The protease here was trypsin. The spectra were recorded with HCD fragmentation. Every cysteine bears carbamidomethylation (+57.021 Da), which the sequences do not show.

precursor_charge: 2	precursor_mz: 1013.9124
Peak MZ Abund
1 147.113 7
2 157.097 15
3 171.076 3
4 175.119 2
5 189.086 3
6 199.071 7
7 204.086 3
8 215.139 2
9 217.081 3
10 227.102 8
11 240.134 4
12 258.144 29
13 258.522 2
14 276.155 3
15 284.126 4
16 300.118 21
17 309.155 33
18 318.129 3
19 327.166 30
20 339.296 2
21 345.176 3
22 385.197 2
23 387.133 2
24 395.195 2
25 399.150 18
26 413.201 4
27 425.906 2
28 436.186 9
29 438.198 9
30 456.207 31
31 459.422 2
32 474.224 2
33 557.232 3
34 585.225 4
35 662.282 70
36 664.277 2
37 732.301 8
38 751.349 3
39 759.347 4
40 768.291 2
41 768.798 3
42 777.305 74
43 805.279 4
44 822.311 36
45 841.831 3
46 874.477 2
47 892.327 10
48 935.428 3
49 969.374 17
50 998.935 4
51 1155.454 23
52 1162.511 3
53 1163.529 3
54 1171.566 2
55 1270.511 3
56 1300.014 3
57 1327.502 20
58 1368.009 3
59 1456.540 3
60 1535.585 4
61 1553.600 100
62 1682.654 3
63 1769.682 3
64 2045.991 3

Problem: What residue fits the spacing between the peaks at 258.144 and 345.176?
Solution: They sit 87.032 apart, and that matches serine (S) (residue mass 87.032).

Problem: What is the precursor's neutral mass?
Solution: 2025.810 Da = 2 × (m/z − 1.00728).

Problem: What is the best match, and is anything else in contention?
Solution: [+43.0058]-LTSEPEGDWFCPECEK, 0.99

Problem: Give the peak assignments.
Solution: 147.113 = y1; 157.097 = b1; 171.076 = int. TS-H2O; 189.086 = int. TS; 199.071 = int. SE-H2O; 217.081 = int. SE; 227.102 = int. EP; 240.134 = b2-H2O; 258.144 = b2; 276.155 = y2; 284.126 = int. PEG; 300.118 = int. TSE-H2O; 318.129 = int. TSE; 327.166 = b3-H2O; 345.176 = b3; 387.133 = int. CPE; 399.150 = int. PEGD; 436.186 = y3; 456.207 = b4-H2O; 474.224 = b4; 585.225 = int. PEGDW; 662.282 = y5; 732.301 = int. PEGDWF; 768.291 = y12-H2O++; 768.798 = y12-NH3++; 777.305 = y12++; 805.279 = y6-NH3; 822.311 = y6; 841.831 = y13++; 969.374 = y7; 1155.454 = y8; 1327.502 = y10; 1456.540 = y11; 1535.585 = y12-H2O; 1553.600 = y12; 1682.654 = y13; 1769.682 = y14

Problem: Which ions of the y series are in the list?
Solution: y1, y2, y3, y5, y6, y7, y8, y10, y11, y12, y13 and y14.

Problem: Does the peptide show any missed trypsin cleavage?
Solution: The peptide contains none.